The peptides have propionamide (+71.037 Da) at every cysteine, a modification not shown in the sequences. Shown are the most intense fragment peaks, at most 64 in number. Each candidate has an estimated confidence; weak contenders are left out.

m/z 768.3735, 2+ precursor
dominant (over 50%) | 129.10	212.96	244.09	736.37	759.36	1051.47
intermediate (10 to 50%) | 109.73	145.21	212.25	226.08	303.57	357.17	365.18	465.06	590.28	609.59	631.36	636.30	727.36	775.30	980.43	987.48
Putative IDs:
* ENIKANTEVGDM(+15.99)AK - fairly high
Mods: oxidation on M12
Theoretical neutral mass: 1534.7297 Da
Error: +1.8 ppm
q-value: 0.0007
Protein: Adenylate kinase 4, mitochondrial (AK4, Q0VCP1)
Taxon: Bos taurus
Peak annotations: y1-H2O 129.10 | b2-H2O 226.08 | b2 244.09 | b3 357.17 | y3 365.18 | y11(2+) 590.28 | y6 636.30 | precursor-CH4SO(2+) 736.37 | precursor-H2O(2+) 759.36 | y9 980.43 | y10 1051.47

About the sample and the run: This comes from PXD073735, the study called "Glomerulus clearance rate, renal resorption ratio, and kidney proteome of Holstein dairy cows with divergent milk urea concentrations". The material is from Bos taurus. The sample: strain: German Holstein; material: kidney cortex and medulla; medium: total mixed ration, 15% crude protein. The digest was prepared with trypsin. The instrument was Q Exactive HF.